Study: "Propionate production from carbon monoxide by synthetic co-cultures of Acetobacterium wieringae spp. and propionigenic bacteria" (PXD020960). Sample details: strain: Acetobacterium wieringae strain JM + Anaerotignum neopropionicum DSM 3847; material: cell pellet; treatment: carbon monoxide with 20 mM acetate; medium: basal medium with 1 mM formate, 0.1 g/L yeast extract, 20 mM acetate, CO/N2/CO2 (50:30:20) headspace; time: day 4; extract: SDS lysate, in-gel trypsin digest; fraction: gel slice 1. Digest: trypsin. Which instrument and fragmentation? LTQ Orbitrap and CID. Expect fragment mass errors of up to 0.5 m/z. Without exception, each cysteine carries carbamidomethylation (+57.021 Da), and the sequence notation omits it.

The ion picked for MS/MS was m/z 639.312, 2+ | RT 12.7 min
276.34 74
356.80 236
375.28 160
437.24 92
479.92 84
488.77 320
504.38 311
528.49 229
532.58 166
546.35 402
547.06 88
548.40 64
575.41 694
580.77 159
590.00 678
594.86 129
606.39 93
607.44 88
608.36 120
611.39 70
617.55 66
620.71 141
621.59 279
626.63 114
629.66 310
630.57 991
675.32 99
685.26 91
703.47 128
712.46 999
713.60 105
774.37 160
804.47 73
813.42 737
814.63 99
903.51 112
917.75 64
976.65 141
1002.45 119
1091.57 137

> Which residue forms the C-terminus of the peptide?
Arginine (R)

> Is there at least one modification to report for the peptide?
Nope.

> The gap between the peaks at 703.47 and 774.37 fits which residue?
Gap 70.90: alanine (A), residue mass 71.04.

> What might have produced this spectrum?
VSDYTHAEVTR - 99%

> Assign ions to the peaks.
- 276.34: y2
- 356.80: y6²⁺
- 375.28: y3
- 437.24: a4
- 479.92: y8-H2O²⁺
- 488.77: y8²⁺
- 504.38: y4
- 546.35: y9²⁺
- 548.40: b5-H2O
- 575.41: y5
- 590.00: y10²⁺
- 630.57: precursor-H2O²⁺
- 703.47: b6
- 712.46: y6
- 713.60: y6 isotope
- 774.37: b7
- 813.42: y7
- 903.51: b8
- 976.65: y8
- 1002.45: b9
- 1091.57: y9

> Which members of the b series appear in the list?
b6, b7, b8 and b9.

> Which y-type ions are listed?
y2, y3, y4, y5, y6, y7, y8, y9 and y10.

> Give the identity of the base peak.
That's y6 at m/z 712.46, in other words the last 6 residues (HAEVTR), charge 1+.

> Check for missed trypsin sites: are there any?
No.